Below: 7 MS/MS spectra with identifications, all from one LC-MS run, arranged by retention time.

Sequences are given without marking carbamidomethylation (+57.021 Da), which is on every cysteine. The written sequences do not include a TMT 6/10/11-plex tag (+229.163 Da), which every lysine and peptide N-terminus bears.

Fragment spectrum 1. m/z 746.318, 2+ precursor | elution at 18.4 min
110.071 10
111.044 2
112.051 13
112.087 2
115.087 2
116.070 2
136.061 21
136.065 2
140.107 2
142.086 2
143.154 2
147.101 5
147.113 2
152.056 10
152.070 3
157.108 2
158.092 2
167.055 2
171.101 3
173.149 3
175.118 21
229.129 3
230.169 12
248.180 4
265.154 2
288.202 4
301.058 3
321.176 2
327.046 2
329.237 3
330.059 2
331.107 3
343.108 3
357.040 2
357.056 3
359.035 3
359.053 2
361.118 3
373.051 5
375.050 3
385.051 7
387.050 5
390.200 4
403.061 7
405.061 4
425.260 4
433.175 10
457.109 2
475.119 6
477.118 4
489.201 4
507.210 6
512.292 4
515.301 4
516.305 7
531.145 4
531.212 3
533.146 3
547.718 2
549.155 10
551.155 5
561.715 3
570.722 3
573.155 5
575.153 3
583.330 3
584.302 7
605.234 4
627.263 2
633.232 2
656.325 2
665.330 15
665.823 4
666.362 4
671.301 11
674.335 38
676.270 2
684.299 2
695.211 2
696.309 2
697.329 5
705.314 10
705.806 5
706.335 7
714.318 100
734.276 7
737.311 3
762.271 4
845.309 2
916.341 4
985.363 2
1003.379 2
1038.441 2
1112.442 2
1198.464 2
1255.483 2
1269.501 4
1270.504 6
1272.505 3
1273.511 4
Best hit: CY[Phospho]EM[Oxidation]ASHLR, probability 90%
Peak labels: 175.118 y_1 | 288.202 y_2 | 425.260 y_3 | 512.292 y_4 | 583.330 y_5 | 390.200 b_1 | 633.232 b_2 | 762.271 b_3 | 157.108 y_1-H2O | 158.092 y_1-NH3 | 666.362 y_6-CH4SO | 1038.441 y_8-CH4SO | 845.309 b_4-CH4SO | 916.341 b_5-CH4SO | 1003.379 b_6-CH4SO | 605.234 a_2 | 734.276 a_3 | 697.329 prec-H3PO4++ | 714.318 prec-CH4SO++ | 737.311 prec-H2O++ | 110.071 H immonium | 112.087 R-NH3 immonium | 230.169 intact tag

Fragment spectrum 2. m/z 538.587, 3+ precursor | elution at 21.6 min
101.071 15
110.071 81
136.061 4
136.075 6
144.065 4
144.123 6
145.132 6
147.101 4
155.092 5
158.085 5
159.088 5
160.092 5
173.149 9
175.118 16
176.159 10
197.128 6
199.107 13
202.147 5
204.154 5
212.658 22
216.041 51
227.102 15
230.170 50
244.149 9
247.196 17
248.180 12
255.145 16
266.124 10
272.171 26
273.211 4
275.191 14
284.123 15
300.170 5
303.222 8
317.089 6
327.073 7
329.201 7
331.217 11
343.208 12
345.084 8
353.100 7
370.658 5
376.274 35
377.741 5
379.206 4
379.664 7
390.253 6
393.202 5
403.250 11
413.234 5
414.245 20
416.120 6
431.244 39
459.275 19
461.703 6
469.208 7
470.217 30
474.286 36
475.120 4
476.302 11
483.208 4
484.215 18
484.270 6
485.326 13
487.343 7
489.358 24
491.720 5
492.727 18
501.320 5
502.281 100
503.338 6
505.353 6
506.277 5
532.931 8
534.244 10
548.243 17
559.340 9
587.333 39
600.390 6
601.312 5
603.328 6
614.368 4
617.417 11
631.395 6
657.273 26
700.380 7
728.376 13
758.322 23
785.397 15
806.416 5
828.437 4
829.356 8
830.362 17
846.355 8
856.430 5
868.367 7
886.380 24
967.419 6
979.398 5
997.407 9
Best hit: GGSAPEGATY[Phospho]AAPR, probability 99%
Peak labels: 175.118 y_1 | 272.171 y_2 | 343.208 y_3 | 414.245 y_4 | 657.273 y_5 | 758.322 y_6 | 379.664 y_6++ | 829.356 y_7 | 886.380 y_8 | 431.244 b_3 | 502.281 b_4 | 728.376 b_6 | 785.397 b_7 | 856.430 b_8 | 255.145 y_2-NH3 | 370.658 y_6-H2O++ | 868.367 y_8-H2O | 997.407 y_9-H2O | 413.234 b_3-H2O | 484.270 b_4-H2O | 403.250 a_3 | 474.286 a_4 | 700.380 a_6 | 828.437 a_8 | 284.123 internal-PEG | 416.120 internal-ATY[Phospho] | 136.075 Y immonium | 216.041 Y(ph) immonium | 230.170 intact tag

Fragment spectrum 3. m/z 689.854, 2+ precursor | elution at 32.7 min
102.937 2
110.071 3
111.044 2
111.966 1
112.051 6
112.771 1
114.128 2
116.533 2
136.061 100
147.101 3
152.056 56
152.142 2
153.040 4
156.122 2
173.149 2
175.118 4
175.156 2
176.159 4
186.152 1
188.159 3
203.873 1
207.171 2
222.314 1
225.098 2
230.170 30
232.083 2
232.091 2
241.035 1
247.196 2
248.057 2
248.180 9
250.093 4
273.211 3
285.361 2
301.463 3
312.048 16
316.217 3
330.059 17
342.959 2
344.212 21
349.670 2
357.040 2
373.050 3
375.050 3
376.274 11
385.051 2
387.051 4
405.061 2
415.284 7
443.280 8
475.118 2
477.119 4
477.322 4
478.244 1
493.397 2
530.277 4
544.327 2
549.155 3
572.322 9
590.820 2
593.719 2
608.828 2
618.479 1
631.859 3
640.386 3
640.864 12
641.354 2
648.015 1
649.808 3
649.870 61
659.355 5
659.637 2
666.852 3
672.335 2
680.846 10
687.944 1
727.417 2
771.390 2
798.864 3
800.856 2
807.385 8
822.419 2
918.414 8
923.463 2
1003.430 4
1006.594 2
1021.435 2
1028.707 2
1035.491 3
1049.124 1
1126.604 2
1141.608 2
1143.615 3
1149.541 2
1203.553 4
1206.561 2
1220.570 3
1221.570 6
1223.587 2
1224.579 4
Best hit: NVESY[Phospho]TK, probability 98%
Peak labels: 376.274 y_1 | 477.322 y_2 | 807.385 y_4 | 1035.491 y_6 | 344.212 b_1 | 443.280 b_2 | 572.322 b_3 | 659.355 b_4 | 1003.430 b_6 | 918.414 y_5-H2O | 316.217 a_1 | 415.284 a_2 | 544.327 a_3 | 640.864 prec-H3PO4++ | 680.846 prec-H2O++ | 230.170 intact tag

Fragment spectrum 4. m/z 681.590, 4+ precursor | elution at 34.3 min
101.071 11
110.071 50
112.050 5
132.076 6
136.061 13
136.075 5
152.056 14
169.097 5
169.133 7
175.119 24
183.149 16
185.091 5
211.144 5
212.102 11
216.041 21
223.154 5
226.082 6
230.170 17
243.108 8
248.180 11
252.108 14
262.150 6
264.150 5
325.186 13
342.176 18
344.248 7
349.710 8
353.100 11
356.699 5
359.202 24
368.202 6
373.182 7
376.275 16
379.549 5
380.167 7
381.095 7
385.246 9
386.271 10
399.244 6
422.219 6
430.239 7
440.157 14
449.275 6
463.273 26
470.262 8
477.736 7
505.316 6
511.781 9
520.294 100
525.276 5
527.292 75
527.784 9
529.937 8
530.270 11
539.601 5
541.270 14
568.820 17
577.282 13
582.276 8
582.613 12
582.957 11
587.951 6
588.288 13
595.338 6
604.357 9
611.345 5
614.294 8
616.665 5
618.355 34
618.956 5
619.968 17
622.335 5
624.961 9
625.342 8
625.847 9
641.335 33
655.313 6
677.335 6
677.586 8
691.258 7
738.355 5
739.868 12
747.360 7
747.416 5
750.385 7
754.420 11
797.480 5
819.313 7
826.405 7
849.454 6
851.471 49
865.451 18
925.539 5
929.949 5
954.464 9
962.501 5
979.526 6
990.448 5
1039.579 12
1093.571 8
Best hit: SGAEEASGHRQDTEERARPAPSR, probability 90%
Peak labels: 175.119 y_1 | 262.150 y_2 | 359.202 y_3 | 430.239 y_4 | 527.292 y_5 | 264.150 y_5++ | 1039.579 y_9 | 520.294 y_9++ | 588.288 y_21++++ | 342.176 y_3-NH3 | 511.781 y_9-NH3++ | 677.335 prec-NH3++++ | 101.071 Q immonium | 110.071 H immonium | 230.170 intact tag | 677.586 prec-NH3++++ 13C

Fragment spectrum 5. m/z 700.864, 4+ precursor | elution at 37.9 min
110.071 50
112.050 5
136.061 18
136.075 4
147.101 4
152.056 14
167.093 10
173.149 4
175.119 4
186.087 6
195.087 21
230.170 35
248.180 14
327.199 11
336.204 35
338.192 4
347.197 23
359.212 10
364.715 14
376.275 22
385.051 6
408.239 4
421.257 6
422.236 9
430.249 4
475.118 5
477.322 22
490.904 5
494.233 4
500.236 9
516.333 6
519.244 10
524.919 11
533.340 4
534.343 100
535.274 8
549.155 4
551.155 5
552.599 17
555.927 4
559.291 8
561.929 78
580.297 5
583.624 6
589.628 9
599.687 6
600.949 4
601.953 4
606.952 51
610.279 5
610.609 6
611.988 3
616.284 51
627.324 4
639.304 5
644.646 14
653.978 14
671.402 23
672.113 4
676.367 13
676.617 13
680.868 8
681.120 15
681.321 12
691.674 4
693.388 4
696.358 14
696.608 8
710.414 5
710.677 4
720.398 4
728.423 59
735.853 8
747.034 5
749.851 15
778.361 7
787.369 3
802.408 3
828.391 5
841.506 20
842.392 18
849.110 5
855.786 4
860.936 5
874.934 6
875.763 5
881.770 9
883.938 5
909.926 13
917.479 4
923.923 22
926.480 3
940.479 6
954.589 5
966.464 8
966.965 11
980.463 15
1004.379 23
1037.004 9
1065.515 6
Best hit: EAEY[Phospho]SDKHGQYLIGHGTK, probability 99%
Peak labels: 376.275 y_1 | 477.322 y_2 | 534.343 y_3 | 671.402 y_4 | 336.204 y_4++ | 728.423 y_5 | 364.715 y_5++ | 841.506 y_6 | 421.257 y_6++ | 954.589 y_7 | 720.398 y_11++ | 599.687 y_12+++ | 359.212 b_1 | 430.249 b_2 | 559.291 b_3 | 1004.379 b_6 | 681.321 b_7++ | 749.851 b_8++ | 500.236 b_8+++ | 778.361 b_9++ | 519.244 b_9+++ | 842.392 b_10++ | 561.929 b_10+++ | 923.923 b_11++ | 616.284 b_11+++ | 980.463 b_12++ | 653.978 b_12+++ | 1037.004 b_13++ | 691.674 b_13+++ | 1065.515 b_14++ | 710.677 b_14+++ | 516.333 y_3-H2O | 327.199 y_4-H2O++ | 710.414 y_5-H2O | 676.367 prec-H3PO4++++ | 696.358 prec-H2O++++ | 696.608 prec-NH3++++ | 167.093 internal-HG-CO | 186.087 internal-GQ | 195.087 internal-HG | 110.071 H immonium | 136.075 Y immonium | 230.170 intact tag | 676.617 prec-H3PO4++++ 13C

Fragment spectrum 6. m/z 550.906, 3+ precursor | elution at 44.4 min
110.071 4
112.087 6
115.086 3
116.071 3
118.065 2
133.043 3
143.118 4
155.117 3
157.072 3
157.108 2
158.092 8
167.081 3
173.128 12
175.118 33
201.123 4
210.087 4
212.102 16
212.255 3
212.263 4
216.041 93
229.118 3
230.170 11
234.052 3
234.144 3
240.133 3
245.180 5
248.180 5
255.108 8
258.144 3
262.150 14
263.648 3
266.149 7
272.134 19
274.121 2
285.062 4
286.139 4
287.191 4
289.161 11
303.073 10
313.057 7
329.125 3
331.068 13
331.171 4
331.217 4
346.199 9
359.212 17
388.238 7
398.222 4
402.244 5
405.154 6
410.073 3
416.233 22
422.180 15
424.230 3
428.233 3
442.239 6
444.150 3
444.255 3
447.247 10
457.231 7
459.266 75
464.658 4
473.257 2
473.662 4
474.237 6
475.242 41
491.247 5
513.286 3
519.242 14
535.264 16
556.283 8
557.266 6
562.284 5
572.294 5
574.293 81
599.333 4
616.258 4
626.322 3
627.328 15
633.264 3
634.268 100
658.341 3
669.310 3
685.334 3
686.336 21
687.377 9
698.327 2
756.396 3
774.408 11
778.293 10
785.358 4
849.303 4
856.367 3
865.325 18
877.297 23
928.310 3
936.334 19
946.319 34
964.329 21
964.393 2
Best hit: ECDY[Phospho]SIDGINR, probability 99%
Peak labels: 175.118 y_1 | 289.161 y_2 | 402.244 y_3 | 459.266 y_4 | 574.293 y_5 | 687.377 y_6 | 774.408 y_7 | 359.212 b_1 | 519.242 b_2 | 634.268 b_3 | 877.297 b_4 | 964.329 b_5 | 157.108 y_1-H2O | 158.092 y_1-NH3 | 272.134 y_2-NH3 | 442.239 y_4-NH3 | 556.283 y_5-H2O | 557.266 y_5-NH3 | 756.396 y_7-H2O | 616.258 b_3-H2O | 946.319 b_5-H2O | 331.217 a_1 | 491.247 a_2 | 849.303 a_4 | 936.334 a_5 | 173.128 internal-SI-CO | 201.123 internal-SI | 229.118 internal-ID | 286.139 internal-IDG | 303.073 internal-Y[Phospho]S-CO | 313.057 internal-Y[Phospho]S-H2O | 331.068 internal-Y[Phospho]S | 444.150 internal-Y[Phospho]SI | 112.087 R-NH3 immonium | 133.043 C(cam) immonium | 216.041 Y(ph) immonium | 230.170 intact tag

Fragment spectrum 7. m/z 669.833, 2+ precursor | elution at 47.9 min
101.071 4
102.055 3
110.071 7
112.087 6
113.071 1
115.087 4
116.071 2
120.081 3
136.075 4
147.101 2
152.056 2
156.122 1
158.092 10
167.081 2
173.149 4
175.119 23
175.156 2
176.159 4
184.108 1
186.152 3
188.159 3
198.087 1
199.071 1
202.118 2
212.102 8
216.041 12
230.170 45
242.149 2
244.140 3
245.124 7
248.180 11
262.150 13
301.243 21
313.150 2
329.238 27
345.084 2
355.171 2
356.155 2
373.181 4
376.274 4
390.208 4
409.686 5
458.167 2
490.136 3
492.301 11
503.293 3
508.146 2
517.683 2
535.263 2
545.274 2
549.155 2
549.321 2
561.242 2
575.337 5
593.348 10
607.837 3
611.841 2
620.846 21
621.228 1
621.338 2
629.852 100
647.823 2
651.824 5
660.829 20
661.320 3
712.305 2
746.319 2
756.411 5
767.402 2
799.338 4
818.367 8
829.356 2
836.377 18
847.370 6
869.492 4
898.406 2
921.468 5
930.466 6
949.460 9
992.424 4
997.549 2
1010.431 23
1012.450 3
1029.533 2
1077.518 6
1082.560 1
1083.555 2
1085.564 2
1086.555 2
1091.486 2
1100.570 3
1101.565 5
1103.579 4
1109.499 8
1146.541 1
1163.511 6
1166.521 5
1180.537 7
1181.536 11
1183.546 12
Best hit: VYTY[Phospho]IQSR, probability 99%
Peak labels: 175.119 y_1 | 262.150 y_2 | 390.208 y_3 | 503.293 y_4 | 746.319 y_5 | 847.370 y_6 | 1010.431 y_7 | 329.238 b_1 | 492.301 b_2 | 593.348 b_3 | 836.377 b_4 | 949.460 b_5 | 1077.518 b_6 | 158.092 y_1-NH3 | 244.140 y_2-H2O | 245.124 y_2-NH3 | 373.181 y_3-NH3 | 829.356 y_6-H2O | 992.424 y_7-H2O | 575.337 b_3-H2O | 818.367 b_4-H2O | 1146.541 b_7-H2O | 301.243 a_1 | 921.468 a_5 | 620.846 prec-H3PO4++ | 660.829 prec-H2O++ | 661.320 prec-NH3++ | 242.149 internal-IQ | 345.084 internal-TY[Phospho] | 458.167 internal-TY[Phospho]I | 490.136 internal-YTY[Phospho]-H2O | 508.146 internal-YTY[Phospho] | 621.228 internal-YTY[Phospho]I | 101.071 Q immonium | 112.087 R-NH3 immonium | 136.075 Y immonium | 216.041 Y(ph) immonium | 230.170 intact tag

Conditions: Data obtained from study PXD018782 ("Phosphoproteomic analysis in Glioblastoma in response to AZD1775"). Sample species: Homo sapiens. Recorded for this sample: strain: patient-derived xenograft line GBM12; material: glioblastoma xenograft tumour tissue; health: glioblastoma; method: TMT10plex labelling. Proteolytic enzyme: trypsin. Fragmentation by HCD.